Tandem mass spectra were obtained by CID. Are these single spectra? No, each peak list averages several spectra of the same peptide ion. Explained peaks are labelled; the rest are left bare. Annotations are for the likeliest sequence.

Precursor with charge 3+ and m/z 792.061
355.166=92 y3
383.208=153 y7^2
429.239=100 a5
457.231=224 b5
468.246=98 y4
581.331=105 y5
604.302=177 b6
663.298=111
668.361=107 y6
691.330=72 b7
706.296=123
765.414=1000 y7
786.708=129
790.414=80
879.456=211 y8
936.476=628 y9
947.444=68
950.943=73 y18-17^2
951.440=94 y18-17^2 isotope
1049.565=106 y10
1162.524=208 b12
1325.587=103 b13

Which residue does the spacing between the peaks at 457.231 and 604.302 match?
Gap 147.071: phenylalanine (F), residue mass 147.068.

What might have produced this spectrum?
AGSQIFSEGGLDYLGNPSLIHAQ (99%)